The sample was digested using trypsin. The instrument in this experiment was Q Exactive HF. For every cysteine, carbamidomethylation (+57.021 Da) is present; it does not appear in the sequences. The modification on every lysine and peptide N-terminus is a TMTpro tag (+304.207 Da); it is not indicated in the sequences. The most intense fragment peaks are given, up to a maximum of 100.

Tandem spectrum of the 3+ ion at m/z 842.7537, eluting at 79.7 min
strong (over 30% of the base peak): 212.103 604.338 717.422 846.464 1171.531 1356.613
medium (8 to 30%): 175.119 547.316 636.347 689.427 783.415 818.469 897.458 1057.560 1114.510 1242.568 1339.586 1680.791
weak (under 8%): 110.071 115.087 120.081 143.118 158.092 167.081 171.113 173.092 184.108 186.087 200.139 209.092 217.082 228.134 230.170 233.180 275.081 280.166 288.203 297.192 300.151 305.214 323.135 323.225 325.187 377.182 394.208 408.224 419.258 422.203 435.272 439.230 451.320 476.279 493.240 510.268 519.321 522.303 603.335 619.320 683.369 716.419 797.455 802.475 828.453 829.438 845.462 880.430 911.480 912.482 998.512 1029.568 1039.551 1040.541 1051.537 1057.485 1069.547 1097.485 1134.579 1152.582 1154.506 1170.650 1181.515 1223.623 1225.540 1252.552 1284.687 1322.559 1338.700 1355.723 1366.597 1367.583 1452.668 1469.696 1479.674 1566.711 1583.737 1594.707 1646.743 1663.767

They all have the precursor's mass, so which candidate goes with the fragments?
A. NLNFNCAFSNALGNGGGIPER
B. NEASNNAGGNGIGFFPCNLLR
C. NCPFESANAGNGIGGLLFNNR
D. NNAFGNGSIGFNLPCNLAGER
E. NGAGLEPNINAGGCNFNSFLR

The answer is E.

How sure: almost certain
Annotated peaks:
mz,ion
175.119,y1 +R
288.203,y2 +L
435.272,y3 +F
522.303,y4 +S
636.347,y5 +N
783.415,y6 +F
897.458,y7 +N
1057.485,y8 +C
1114.510,y9 +G
1171.531,y10 +G
1242.568,y11 +A
1356.613,y12 +N
1469.696,y13 +I
1583.737,y14 +N
1680.791,y15 +P
419.258,b1 +N
476.279,b2 +G
547.316,b3 +A
604.338,b4 +G
717.422,b5 +L
846.464,b6 +E
1057.560,b8 +PN
1170.650,b9 +I
1284.687,b10 +N
1355.723,b11 +A
158.092,y1-NH3
619.320,y5-NH3
880.430,y7-NH3
1097.485,y9-NH3
1154.506,y10-NH3
1225.540,y11-NH3
1339.586,y12-NH3
1452.668,y13-NH3
1566.711,y14-NH3
1663.767,y15-NH3
828.453,b6-H2O
829.438,b6-NH3
1039.551,b8-H2O
1040.541,b8-NH3
1338.700,b11-NH3
519.321,a3
689.427,a5
818.469,a6
1029.568,a8
143.118,internal-GL-CO
171.113,internal-GL
184.108,internal-PN-CO
186.087,internal-NA
200.139,internal-NI-CO
212.103,internal-PN
228.134,internal-NI
275.081,internal-CN
325.187,internal-PNI
439.230,internal-PNIN
510.268,internal-PNINA
120.081,imm(F)
305.214,whole tag